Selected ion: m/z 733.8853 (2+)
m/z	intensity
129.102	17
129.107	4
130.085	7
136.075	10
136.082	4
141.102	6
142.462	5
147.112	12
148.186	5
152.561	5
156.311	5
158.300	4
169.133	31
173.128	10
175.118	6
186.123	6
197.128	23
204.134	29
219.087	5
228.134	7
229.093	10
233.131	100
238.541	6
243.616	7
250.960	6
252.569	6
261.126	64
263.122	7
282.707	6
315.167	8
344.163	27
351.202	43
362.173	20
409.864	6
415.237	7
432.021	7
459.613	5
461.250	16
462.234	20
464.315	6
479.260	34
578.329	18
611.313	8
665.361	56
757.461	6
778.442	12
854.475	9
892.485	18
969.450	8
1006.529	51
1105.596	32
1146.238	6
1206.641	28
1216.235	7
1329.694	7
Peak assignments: 147.112 [y1 +K], 204.134 [y2 +G], 351.202 [y3 +F], 479.260 [y4 +Q], 578.329 [y5 +V], 665.361 [y6 +S], 778.442 [y7 +L], 892.485 [y8 +N], 1006.529 [y9 +N], 1105.596 [y10 +V], 1206.641 [y11 +T], 261.126 [b2 +M(+15.99)L], 362.173 [b3 +T], 129.102 [y1-18], 130.085 [y1-17], 186.123 [y2-18], 461.250 [y4-18], 462.234 [y4-17], 197.128 [b2-64], 344.163 [b3-18], 233.131 [a2], 228.134 [internal NL], 229.093 [internal NN], 315.167 [internal TVN]
Candidate: M(+15.99)LTVNNLSVQFGK
Match confidence: almost certain
Not ruled out: nothing close
Modified residues: oxidation on M1
Error: -2.6 ppm
Share of listed intensity explained: 75%
Source protein: Probable ATP-binding protein YbiT (Fjoh_4550, A5FB71)
Protein positions: 1-13
Organism: Flavobacterium johnsoniae
Neutral mass: 1465.756 Da

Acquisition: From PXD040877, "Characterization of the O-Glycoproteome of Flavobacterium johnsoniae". Organism(s): Flavobacterium johnsoniae UW101. Experimental condition: strain: UW101; extract: SDS-PAGE gel bands, trypsin digest. Enzymatic digestion was performed using trypsin. Recorded on Orbitrap Fusion Lumos.